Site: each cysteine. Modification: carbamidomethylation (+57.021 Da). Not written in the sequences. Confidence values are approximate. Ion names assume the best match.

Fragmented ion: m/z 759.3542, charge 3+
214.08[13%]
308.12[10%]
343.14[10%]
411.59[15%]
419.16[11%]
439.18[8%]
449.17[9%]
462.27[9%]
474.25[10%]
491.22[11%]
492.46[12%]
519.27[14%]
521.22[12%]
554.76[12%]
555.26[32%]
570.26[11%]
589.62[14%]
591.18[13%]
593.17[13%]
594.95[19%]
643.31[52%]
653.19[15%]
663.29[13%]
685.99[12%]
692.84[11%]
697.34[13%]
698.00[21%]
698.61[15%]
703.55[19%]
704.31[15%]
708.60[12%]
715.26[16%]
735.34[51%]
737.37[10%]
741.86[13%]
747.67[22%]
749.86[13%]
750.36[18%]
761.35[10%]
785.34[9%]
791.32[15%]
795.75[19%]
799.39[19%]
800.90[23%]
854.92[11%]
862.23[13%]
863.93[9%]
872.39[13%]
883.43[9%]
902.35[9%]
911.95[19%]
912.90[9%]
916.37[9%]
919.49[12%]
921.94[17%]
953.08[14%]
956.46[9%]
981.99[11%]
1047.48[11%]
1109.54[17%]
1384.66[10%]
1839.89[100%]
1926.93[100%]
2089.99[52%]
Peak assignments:
- 519.27: y4
- 735.34: y6 +SE
- 872.39: y7 +H
- 554.76: y9 2+ +HV
- 1384.66: y11 +LY
- 692.84: y11 2+
- 749.86: y12 2+ +N
- 799.39: y13 2+ +V
- 1839.89: y16 +GGQ
- 1926.93: y17 +S
- 2089.99: y18 +Y
- 854.92: y14-NH3 2+
- 883.43: y15-NH3 2+
- 911.95: y16-NH3 2+
- 419.16: b4-H2O
- 308.12: internal YSG
- 750.36: y12 2+ isotope
Possible identities:
1) DAYSGGQVNLYHVHSEGWTR	very high, 99%
Modified residues: none
Formula: C100H142N30O32
Explained intensity: 41%
Bond coverage: 10 of 19
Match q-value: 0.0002
Residues whose order the peaks leave open: D1-A2, G5-Q7, L10-Y11, H12-V13, S15-E16, G17-R20

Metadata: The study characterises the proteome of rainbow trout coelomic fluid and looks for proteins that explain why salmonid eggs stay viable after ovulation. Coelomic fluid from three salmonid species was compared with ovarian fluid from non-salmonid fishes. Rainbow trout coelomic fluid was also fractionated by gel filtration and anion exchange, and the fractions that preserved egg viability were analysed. Digestion protease: trypsin. MS instrument: timsTOF Pro.